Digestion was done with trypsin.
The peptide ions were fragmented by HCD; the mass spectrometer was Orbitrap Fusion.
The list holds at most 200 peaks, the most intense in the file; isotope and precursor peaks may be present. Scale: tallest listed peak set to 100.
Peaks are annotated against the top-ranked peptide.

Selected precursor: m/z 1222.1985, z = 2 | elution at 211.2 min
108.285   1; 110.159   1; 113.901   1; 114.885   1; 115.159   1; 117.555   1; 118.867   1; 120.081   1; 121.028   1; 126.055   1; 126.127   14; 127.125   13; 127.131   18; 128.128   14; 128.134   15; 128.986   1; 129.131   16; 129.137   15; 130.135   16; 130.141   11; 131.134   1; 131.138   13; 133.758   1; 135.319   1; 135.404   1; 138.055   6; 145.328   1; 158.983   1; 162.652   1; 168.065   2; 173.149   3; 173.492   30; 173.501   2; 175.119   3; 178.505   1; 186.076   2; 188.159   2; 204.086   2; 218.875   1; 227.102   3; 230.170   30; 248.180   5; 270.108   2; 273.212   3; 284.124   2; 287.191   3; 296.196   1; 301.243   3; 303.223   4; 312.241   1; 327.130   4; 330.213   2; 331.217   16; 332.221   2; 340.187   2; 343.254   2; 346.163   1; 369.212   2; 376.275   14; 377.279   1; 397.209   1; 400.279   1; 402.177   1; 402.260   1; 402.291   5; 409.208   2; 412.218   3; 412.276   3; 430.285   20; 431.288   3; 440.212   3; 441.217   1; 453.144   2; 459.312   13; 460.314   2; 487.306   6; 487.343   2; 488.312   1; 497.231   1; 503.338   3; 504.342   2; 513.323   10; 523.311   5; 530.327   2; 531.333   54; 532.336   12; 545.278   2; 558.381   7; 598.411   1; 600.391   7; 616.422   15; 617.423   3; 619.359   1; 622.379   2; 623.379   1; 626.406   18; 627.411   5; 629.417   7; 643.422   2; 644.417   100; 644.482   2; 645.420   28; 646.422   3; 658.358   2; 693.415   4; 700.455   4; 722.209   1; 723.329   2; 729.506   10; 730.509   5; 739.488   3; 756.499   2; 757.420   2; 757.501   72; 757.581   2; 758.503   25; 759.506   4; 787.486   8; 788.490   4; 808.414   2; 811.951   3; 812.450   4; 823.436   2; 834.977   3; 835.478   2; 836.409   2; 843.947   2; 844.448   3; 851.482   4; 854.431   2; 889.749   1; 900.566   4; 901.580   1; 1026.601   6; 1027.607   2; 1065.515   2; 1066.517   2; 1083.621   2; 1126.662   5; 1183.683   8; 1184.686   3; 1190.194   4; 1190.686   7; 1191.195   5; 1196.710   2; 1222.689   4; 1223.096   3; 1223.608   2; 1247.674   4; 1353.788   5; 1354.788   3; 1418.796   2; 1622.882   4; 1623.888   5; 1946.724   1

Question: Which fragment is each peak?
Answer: {"376.275": "y1", "523.311": "y2", "622.379": "y3", "693.415": "y4", "851.482": "y6", "1247.674": "y10", "843.947": "y15^2", "331.217": "b1", "430.285": "b2", "531.333": "b3", "644.417": "b4", "757.501": "b5", "1026.601": "b8", "1083.621": "b9", "1196.710": "b10", "459.312": "y2-64", "558.381": "y3-64", "629.417": "y4-64", "700.455": "y5-64", "787.486": "y6-64", "900.566": "y7-64", "1126.662": "y9-64", "1183.683": "y10-64", "1353.788": "y12-64", "1622.882": "y15-64", "811.951": "y15-64^2", "412.276": "b2-18", "513.323": "b3-18", "626.406": "b4-18", "739.488": "b5-18", "303.223": "a1", "402.291": "a2", "503.338": "a3", "616.422": "a4", "729.506": "a5", "1190.194": "prec-64^2", "227.102": "internal PE", "270.108": "internal PGD", "284.124": "internal GPE", "327.130": "internal PGDG", "340.187": "internal PEI", "397.209": "internal IGPE", "440.212": "internal PGDGI", "497.231": "internal PGDGIG", "230.170": "whole tag", "126.127": "tag reporter", "127.125": "tag reporter", "127.131": "tag reporter", "128.128": "tag reporter", "128.134": "tag reporter", "129.131": "tag reporter", "129.137": "tag reporter", "130.135": "tag reporter", "130.141": "tag reporter", "131.134": "tag reporter", "131.138": "tag reporter", "332.221": "b1 M+1", "377.279": "y1 M+1", "431.288": "b2 M+1", "441.217": "internal PGDGI M+1", "460.314": "y2-64 M+1", "504.342": "a3 M+1", "532.336": "b3 M+1", "617.423": "a4 M+1", "623.379": "y3 M+1", "627.411": "b4-18 M+1", "645.420": "b4 M+1", "646.422": "b4 M+2", "730.509": "a5 M+1", "758.503": "b5 M+1", "759.506": "b5 M+2", "788.490": "y6-64 M+1", "812.450": "y15-64^2 M+1", "844.448": "y15^2 M+1", "1027.607": "b8 M+1", "1184.686": "y10-64 M+1", "1190.686": "prec-64^2 M+1", "1191.195": "prec-64^2 M+2", "1354.788": "y12-64 M+1", "1623.888": "y15-64 M+1"}

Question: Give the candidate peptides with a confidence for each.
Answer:
1. (+229.16)-TVTLIPGDGIGPEISAAVM(+15.99)K(+229.16) [firm, 99%]

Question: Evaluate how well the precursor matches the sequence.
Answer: The error is +0.6 ppm relative to the theoretical m/z of 1222.1977.

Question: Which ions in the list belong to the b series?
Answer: b1, b2, b3, b4, b5, b8, b9 and b10.

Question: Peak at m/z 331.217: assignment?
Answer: The annotation at m/z 331.217 is b1, which stands for the first residue (T), charge 1+.

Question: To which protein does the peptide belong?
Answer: Isocitrate dehydrogenase [NAD] subunit alpha, mitochondrial (IDH3A, P56471), residues 33 to 52; it is shared, with other genes numbering 5.